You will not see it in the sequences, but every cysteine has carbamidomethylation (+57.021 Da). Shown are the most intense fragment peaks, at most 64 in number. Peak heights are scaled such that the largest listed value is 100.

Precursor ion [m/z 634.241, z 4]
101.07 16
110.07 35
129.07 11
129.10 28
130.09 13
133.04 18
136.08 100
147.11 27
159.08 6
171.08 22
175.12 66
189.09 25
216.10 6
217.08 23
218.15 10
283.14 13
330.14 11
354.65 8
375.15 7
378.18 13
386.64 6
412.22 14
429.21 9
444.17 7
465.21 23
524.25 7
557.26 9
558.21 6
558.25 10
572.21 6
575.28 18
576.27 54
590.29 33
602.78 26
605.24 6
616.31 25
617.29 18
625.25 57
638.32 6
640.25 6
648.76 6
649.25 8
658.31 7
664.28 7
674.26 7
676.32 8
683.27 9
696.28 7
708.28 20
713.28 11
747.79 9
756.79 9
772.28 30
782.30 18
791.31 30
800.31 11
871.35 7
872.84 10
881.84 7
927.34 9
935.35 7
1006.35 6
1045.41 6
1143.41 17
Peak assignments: [(101.07, "imm Q"), (110.07, "imm H"), (129.10, "y1-H2O"), (130.09, "y1-NH3"), (133.04, "imm C(cam)"), (136.08, "imm Y"), (147.11, "y1"), (189.09, "a2"), (216.10, "QS internal"), (217.08, "b2"), (218.15, "y2"), (283.14, "PGQ internal"), (354.65, "y6-CH4SO(2+)"), (378.18, "y3"), (386.64, "y6(2+)"), (465.21, "y4"), (572.21, "b9(2+)"), (625.25, "y5"), (640.25, "b11-H2O(2+)"), (649.25, "b11(2+)"), (664.28, "y12-CH4SO(2+)"), (696.28, "y12(2+)"), (708.28, "y6-CH4SO"), (713.28, "b12(2+)"), (747.79, "b13-H2O(2+)"), (756.79, "b13(2+)"), (772.28, "y6"), (791.31, "b14-H2O(2+)"), (800.31, "b14(2+)"), (871.35, "y7-CH4SO"), (872.84, "b15-H2O(2+)"), (881.84, "b15(2+)"), (935.35, "y7"), (1006.35, "b8"), (1045.41, "y9-CH4SO"), (1143.41, "b9")]
Hits:
- TDGCQHFCHPGQSSYM[+15.9949]CSCAK [99%]
Modifications: oxidation on M16
Organism: Mus musculus
Order not fixed by the main ion series: T1-D2, G3-C8, P10-G11

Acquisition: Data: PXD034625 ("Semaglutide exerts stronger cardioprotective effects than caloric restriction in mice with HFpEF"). The specimen is from Mus musculus. Experimental condition: material: blood plasma. Peptides were generated by digestion with trypsin. Acquired with HCD fragmentation.